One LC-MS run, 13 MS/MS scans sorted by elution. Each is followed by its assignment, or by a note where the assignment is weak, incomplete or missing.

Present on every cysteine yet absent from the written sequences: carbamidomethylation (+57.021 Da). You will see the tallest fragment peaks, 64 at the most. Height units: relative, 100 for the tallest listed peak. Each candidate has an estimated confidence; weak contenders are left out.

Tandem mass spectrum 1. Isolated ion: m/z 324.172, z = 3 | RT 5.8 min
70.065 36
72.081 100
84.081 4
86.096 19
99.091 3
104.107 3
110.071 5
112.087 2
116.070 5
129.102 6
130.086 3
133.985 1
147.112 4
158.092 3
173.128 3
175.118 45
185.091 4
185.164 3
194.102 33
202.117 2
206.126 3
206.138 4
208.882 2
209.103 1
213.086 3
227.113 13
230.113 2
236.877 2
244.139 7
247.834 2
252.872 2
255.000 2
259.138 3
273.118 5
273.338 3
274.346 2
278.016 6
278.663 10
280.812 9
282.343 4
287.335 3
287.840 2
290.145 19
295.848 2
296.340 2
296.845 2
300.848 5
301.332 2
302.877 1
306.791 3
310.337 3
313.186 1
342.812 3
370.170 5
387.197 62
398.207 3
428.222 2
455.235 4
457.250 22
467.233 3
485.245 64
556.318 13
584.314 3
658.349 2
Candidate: no confident match

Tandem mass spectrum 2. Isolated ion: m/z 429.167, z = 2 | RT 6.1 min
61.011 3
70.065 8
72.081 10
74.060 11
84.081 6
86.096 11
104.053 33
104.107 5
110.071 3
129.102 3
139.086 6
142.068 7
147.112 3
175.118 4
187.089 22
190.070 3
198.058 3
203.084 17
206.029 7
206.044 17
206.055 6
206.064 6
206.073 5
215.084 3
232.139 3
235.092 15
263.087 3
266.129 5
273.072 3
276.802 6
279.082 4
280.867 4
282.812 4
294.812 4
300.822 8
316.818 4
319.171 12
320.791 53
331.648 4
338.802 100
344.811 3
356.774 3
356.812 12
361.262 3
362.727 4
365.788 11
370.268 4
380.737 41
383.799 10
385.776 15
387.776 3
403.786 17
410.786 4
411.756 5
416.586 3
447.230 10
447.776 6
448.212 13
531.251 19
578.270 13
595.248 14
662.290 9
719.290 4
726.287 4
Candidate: MMM(ox)Q(deam)SGR
Probability correct: 0.90
Chemical formula: C31H56N10O12S3
Share of listed intensity explained: 19%
Residues whose order the peaks leave open: none
Matched peaks: imm. M at 104.053 | y1 at 175.118 | y2 at 232.139 | a2 at 235.092 | b2 at 263.087 | y3 at 319.171 | y4 at 448.212 | y5-64 at 531.251 | y5 at 595.248 | y6-64 at 662.290 | y6 at 726.287

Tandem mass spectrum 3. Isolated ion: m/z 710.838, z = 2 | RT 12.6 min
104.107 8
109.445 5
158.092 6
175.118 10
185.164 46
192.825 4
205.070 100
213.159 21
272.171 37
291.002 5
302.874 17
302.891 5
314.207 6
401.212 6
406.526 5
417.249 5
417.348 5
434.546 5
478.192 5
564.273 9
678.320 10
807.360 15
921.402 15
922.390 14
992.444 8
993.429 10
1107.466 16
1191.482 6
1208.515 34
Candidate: VITNAN(deam)ENYEPR
Probability correct: 0.70
Next best: VITN(deam)ANENYEPR (prob. 0.30)
Matched peaks for the first candidate: y1-17 at 158.092 | y1 at 175.118 | a2 at 185.164 | b2 at 213.159 | y2 at 272.171 | b3 at 314.207 | y3 at 401.212 | y4 at 564.273 | y5 at 678.320 | y6 at 807.360 | y7 at 922.390 | y8 at 993.429 | y9 at 1107.466 | y10-17 at 1191.482 | y10 at 1208.515

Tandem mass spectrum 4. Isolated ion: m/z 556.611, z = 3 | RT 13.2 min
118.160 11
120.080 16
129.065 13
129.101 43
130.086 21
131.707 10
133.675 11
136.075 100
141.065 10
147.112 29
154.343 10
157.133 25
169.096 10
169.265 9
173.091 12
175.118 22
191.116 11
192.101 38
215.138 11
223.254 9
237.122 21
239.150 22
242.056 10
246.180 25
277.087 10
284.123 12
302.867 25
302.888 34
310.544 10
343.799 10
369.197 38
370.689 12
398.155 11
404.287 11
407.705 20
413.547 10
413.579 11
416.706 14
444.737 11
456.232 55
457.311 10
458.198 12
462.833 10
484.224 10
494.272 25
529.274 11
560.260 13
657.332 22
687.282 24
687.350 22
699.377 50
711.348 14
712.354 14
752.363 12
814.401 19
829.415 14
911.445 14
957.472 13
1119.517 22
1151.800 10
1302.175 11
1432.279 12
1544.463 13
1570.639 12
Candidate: (+26)-VRPDYTAQNLDHGR
Probability correct: 0.25
Matched peaks: imm. Y at 136.075 | y1 at 175.118 | y3 at 369.197 | b6-18^2+ at 370.689 | y4 at 484.224 | b4 at 494.272 | b5 at 657.332 | y6 at 711.348 | b7 at 829.415 | b8 at 957.472

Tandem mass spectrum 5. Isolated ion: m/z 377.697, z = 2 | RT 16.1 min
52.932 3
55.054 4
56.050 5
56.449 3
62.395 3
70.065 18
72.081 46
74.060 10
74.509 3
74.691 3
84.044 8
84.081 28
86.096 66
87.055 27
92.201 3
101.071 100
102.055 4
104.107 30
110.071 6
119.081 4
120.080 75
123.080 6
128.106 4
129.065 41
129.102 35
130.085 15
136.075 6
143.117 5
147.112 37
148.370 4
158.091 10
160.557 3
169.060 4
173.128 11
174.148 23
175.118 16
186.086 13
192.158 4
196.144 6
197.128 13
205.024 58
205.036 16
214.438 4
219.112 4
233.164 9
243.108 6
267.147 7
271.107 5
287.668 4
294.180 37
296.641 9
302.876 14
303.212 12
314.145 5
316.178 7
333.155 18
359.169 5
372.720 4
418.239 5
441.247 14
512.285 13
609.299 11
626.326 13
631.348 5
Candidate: GANAFFK
Probability correct: 0.98
Chemical formula: C36H51N9O9
Share of listed intensity explained: 48%
Residues whose order the peaks leave open: G1-A2
Matched peaks: imm. K-17 at 84.081 | imm. N at 87.055 | a2 at 101.071 | imm. F at 120.080 | b2 at 129.065 | y1-18 at 129.102 | y1-17 at 130.085 | y1 at 147.112 | b3 at 243.108 | y2 at 294.180 | b4 at 314.145 | int. NAF at 333.155 | y3 at 441.247 | y4 at 512.285 | y5-17 at 609.299 | y5 at 626.326

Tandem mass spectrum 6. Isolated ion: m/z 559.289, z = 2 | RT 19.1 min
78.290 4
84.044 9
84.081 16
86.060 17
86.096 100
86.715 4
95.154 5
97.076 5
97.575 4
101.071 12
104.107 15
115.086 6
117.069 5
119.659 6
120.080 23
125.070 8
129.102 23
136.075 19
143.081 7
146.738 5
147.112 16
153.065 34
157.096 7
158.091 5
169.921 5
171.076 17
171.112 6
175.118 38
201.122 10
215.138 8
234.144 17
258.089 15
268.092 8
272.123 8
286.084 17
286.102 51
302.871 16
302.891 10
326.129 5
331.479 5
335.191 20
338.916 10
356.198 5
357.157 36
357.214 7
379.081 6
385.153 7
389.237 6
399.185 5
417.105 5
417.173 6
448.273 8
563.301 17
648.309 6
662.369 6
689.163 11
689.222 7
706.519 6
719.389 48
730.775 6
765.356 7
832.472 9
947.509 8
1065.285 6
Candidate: (ac)-AGDLGVDLTSK
Probability correct: 0.80
Matched peaks: imm. K-17 at 84.081 | a1 at 86.060 | imm. L/I at 86.096 | y1-18 at 129.102 | a2 at 143.081 | y1 at 147.112 | b2-18 at 153.065 | int. GV at 157.096 | b2 at 171.076 | int. LG at 171.112 | int. LT at 215.138 | y2 at 234.144 | b3-18 at 268.092 | int. GVD at 272.123 | b3 at 286.102 | y3 at 335.191 | b4 at 399.185 | y4 at 448.273 | y5 at 563.301 | y6 at 662.369 | y7 at 719.389 | y8 at 832.472

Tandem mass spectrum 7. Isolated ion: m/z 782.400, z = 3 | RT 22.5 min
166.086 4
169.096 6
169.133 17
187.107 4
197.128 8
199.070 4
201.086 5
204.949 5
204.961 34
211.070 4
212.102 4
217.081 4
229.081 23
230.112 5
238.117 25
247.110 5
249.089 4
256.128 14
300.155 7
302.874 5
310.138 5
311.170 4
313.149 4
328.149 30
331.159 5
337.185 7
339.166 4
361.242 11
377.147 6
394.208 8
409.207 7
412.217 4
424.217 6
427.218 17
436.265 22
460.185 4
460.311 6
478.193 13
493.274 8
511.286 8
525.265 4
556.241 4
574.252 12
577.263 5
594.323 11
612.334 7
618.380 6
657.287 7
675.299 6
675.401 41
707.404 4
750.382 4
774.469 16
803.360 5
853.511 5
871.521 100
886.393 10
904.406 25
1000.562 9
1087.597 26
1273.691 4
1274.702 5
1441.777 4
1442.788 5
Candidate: (fo)-ADIVM(ox)TQTPASVSEPVGGTVTIK
Probability correct: 0.80
Matched peaks: int. PA at 169.096 | int. PV-28 at 169.133 | int. SV at 187.107 | int. PV at 197.128 | int. SE-18 at 199.070 | int. TQ-18 at 212.102 | int. SE at 217.081 | int. TQ at 230.112 | int. PAS-18 at 238.117 | int. VM(ox) at 247.110 | int. M(ox)T at 249.089 | int. PAS at 256.128 | a3 at 300.155 | b3-18 at 310.138 | int. PVGG at 311.170 | int. TQT-18 at 313.149 | b3 at 328.149 | int. TQT at 331.159 | y3 at 361.242 | int. M(ox)TQ at 377.147 | b4-18 at 409.207 | int. PVGGT at 412.217 | b4 at 427.218 | y9^2+ at 436.265 | y4 at 460.311 | int. M(ox)TQT at 478.193 | int. PVGGTV at 511.286 | b5-18 at 556.241 | b5 at 574.252 | y6 at 618.380 | b6-18 at 657.287 | b6 at 675.299 | y7 at 675.401 | y8 at 774.469 | b7 at 803.360 | y9-18 at 853.511 | y9 at 871.521 | b8-18 at 886.393 | b8 at 904.406 | y10 at 1000.562 | y11 at 1087.597 | y13 at 1273.691 | y13 isotope at 1274.702 | y15 at 1441.777 | y15 isotope at 1442.788

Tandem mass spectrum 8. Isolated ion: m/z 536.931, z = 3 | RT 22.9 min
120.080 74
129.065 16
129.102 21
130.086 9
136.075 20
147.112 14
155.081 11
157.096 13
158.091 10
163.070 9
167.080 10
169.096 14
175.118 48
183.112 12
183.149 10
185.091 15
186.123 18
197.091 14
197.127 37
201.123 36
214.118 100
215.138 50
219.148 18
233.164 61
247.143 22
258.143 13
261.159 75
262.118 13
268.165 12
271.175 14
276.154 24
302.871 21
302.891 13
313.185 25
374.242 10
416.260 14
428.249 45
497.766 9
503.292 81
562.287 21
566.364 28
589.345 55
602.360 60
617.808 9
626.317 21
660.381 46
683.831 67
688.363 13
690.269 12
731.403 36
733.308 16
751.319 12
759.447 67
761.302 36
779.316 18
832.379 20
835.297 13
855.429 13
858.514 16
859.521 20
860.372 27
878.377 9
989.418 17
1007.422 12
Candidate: EIDQEAAVEVSQLR + a sodium ion in place of a proton (+21.982 Da) (site open)
Probability correct: 0.90
Matched peaks: y1-17 at 158.091 | y1 at 175.118 | a2 at 215.138 | y2-17 at 271.175 | y3 at 416.260 | int. VSQL at 428.249 | y4 at 503.292 | y10^2+ at 562.287 | y5 at 602.360 | y11-17^2+ at 617.808 | y11^2+ at 626.317 | y12^2+ at 683.831 | b6-18 at 690.269 | y6 at 731.403 | a7 at 751.319 | b7-18 at 761.302 | b7 at 779.316 | b8-18 at 860.372 | b8 at 878.377 | b9-18 at 989.418 | b9 at 1007.422

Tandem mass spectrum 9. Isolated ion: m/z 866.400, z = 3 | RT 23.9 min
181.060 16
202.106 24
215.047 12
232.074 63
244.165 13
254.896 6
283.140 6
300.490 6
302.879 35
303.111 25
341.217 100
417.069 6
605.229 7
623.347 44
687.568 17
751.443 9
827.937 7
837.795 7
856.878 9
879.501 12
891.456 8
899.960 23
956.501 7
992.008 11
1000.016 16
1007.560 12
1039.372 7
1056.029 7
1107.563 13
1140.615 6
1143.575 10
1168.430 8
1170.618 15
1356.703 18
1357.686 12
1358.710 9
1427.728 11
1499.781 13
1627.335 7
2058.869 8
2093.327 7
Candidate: SVDSYGNSFM(ox)HWYQQKPGQPPK
Probability correct: 0.85
Chemical formula: C117H165N31O35S
Share of listed intensity explained: 35%
Residues whose order the peaks leave open: S1-H11, P17-Q19, P21-K22
Matched peaks: y2 at 244.165 | int. PGQ at 283.140 | y3 at 341.217 | y6 at 623.347 | y7 at 751.443 | y8 at 879.501 | y9 at 1007.560 | y10 at 1170.618 | y11 at 1356.703

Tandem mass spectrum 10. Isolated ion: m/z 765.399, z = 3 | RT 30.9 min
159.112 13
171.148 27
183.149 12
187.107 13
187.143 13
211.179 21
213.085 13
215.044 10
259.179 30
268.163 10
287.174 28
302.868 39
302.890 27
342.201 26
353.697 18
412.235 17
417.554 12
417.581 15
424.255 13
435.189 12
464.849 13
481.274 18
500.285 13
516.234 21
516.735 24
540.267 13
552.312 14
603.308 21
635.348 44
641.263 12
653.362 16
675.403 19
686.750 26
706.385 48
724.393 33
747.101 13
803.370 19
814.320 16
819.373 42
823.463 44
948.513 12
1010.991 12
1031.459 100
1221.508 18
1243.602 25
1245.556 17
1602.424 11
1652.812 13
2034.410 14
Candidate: (+26)-LVGQGATAVLLDVPDSEGEAQAK
Probability correct: 0.40
Matched peaks: a2 at 211.179 | int. PD at 213.085 | int. LLD at 342.201 | b4 at 424.255 | b5 at 481.274 | y10^2+ at 516.234 | y10^2+ isotope at 516.735 | b6 at 552.312 | y6 at 603.308 | b7-18 at 635.348 | b7 at 653.362 | b8-18 at 706.385 | b8 at 724.393 | y8 at 819.373 | b9 at 823.463 | y10 at 1031.459 | y12 at 1245.556

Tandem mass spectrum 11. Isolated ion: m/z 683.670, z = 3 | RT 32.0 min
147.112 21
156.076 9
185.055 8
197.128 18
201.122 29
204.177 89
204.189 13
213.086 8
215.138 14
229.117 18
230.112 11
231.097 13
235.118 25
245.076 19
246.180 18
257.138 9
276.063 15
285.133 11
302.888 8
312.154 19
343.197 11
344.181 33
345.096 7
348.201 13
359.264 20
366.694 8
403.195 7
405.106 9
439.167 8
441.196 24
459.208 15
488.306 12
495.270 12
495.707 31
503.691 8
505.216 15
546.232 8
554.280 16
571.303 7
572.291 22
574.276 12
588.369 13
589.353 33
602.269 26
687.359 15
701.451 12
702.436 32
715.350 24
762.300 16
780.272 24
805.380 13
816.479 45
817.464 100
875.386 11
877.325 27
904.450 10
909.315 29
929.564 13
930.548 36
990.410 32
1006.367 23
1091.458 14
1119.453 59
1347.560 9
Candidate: IPHFGYCDEIDLTQ(deam)LVK
Probability correct: 0.95
Chemical formula: C93H141N21O29S
Share of listed intensity explained: 47%
Residues whose order the peaks leave open: I1-H3, G5-Y6
Matched peaks: y1 at 147.112 | y2 at 246.180 | int. LTQ(deam) at 344.181 | b3 at 348.201 | y3 at 359.264 | int. CDE at 405.106 | int. DLTQ(deam) at 459.208 | y4 at 488.306 | b4 at 495.270 | b8^2+ at 495.707 | int. HFGY at 505.216 | y5 at 589.353 | int. PHFGY at 602.269 | a6 at 687.359 | y6 at 702.436 | b6 at 715.350 | int. PHFGYC at 762.300 | y7 at 817.464 | b7 at 875.386 | y8 at 930.548 | b8 at 990.410 | a9 at 1091.458 | b9 at 1119.453 | b11 at 1347.560

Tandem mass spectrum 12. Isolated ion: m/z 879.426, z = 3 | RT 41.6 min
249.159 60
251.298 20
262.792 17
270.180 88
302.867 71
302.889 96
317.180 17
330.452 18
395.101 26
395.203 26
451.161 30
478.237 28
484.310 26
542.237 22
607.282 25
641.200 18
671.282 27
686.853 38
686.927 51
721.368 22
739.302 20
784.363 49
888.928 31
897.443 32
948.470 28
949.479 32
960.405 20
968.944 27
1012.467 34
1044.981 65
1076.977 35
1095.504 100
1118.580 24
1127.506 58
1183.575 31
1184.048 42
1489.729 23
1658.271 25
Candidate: GVILTSECPGIFSAGLDLLEM(ox)YGR with a sodium ion in place of a proton (+21.982 Da); the site is not settled
Probability correct: 0.40
Matched peaks: b3 at 270.180 | y3 at 395.203 | y4-64 at 478.237 | b5 at 484.310 | y4 at 542.237 | y5-64 at 607.282 | y5 at 671.282 | y6 at 784.363 | y16^2+ at 888.928 | y7 at 897.443 | y17^2+ at 968.944 | y19-64^2+ at 1044.981 | y19^2+ at 1076.977 | y20-64^2+ at 1095.504 | y20^2+ at 1127.506 | y21^2+ at 1184.048 | b15 at 1489.729

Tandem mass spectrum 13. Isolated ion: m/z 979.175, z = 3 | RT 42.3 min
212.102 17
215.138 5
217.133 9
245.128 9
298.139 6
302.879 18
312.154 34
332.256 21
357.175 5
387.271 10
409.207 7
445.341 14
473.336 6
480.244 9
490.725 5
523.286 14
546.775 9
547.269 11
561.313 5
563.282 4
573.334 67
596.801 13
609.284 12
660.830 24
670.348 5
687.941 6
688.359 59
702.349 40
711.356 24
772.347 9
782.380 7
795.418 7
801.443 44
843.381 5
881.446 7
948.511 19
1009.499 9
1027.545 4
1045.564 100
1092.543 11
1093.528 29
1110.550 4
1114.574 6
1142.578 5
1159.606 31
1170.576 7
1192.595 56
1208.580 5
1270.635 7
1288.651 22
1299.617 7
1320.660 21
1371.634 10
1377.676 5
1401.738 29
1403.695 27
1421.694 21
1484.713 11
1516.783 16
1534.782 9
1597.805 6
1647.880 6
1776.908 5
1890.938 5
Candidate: no peptide assigned

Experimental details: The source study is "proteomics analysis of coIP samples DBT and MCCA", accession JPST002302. The specimen is from Mus musculus. Experimental condition: genotype: wild type; treatment: anti-DBT antibody pull-down. Digestion enzyme: trypsin. Instrument used: Q Exactive. Fragmentation used: HCD.